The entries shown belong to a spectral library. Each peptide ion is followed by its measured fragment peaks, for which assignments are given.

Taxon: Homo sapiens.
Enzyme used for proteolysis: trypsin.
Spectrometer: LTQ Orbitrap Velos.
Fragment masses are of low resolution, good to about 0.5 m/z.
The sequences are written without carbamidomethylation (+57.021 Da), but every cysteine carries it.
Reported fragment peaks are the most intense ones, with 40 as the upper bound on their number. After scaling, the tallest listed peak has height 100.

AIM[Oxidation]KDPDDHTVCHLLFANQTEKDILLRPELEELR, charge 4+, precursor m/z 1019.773
691.1;16 [y11^2],812.5;6,
825.8;6,882.1;6 [b15^2],
902.4;6 [b8],937.3;9 [b24^3],
946.9;5,956.6;6,
957.9;6,973.9;21,
992.1;6,993.4;6,
999.5;17,1003.2;9,
1004.2;100,1047.5;6,
1048.9;8 [y17^2],1059.1;14,
1059.9;12,1084.3;18 [y18^2],
1097.6;20,1157.8;16 [y19^2],
1158.7;8,1162.3;19,
1163.2;6,1167.6;5,
1168.2;94 [y29^3],1169.0;16,
1200.4;6,1201.2;8,
1206.3;21,1207.0;14,
1214.3;19 [y20^2],1215.2;10,
1249.3;15 [y31^3],1257.9;8,
1263.9;23 [b32^3],1270.9;7 [y21^2],
1317.8;6,1339.3;6 [y22^2]
How sure: 0.98

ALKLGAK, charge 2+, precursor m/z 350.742
129.2;26 [y1-H2O],130.1;5,
147.2;4 [y1],157.2;19 [a2],
185.1;5 [b2],198.2;2,
241.0;2,250.1;2,
258.8;18 [y5^2],272.0;3,
275.1;6 [y3],305.7;2,
315.4;7 [y6^2],319.5;4,
323.1;2,325.3;2,
328.4;2,332.2;4,
333.3;7,338.2;3,
339.2;4,341.9;49 [parent-H2O^2],
370.2;5 [y4-H2O],388.2;34 [y4],
408.4;3,426.1;4,
452.0;3,466.4;2,
472.4;4,483.5;3,
498.4;19 [y5-H2O],514.1;3,
516.3;100 [y5],517.4;2 [y5+i],
526.4;2,554.4;15 [b6],
565.1;2,571.5;10,
572.5;8,629.3;4 [y6]
How sure: 0.99

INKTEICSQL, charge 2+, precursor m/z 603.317
242.6;8,338.2;19 [b3-H2O],
347.2;17 [y3],356.4;14 [b3],
376.0;10,457.6;12,
472.2;11,473.8;8 [b8^2],
482.7;11,488.6;10,
489.2;8 [y4-H2O],503.7;10,
507.2;79 [y4],520.1;10,
523.7;11,527.8;8,
528.9;20,536.6;8,
537.8;32 [b9^2 or y9-H2O^2],546.8;8 [y9^2],
548.7;21,550.1;7,
570.2;9,580.7;8,
585.5;46,586.3;44,
587.1;9,588.4;10,
593.7;16,594.5;74 [parent-H2O^2],
699.3;100 [b6],700.3;8 [b6+i],
719.3;10,850.3;15 [y7],
859.2;46 [b7],946.2;15 [b8],
978.4;31 [y8],992.2;17,
993.0;7,1075.1;9
How sure: 0.99

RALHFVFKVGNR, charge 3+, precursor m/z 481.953
175.2;16 [y1],239.8;18 [b4^2],
313.4;65 [b5^2 or a3],346.1;24 [y3],
362.9;33 [b6^2],422.0;17,
428.0;18,445.2;100 [y4],
446.1;19 [y4+i],455.1;15,
456.0;37,459.2;20,
461.8;17,462.7;23,
464.0;42,464.9;31,
467.5;18,470.0;19,
472.6;65,493.6;85,
532.0;27,536.8;76,
537.5;20,541.0;20,
546.0;16,547.7;20,
548.4;15,571.9;16,
573.4;33 [y5],625.6;28,
635.8;46 [b11^2],655.8;17,
682.6;22,692.9;19,
720.3;44 [y6],721.6;15,
724.4;17 [b6],725.5;27,
819.4;25 [y7],871.6;23 [b7]
How sure: 0.99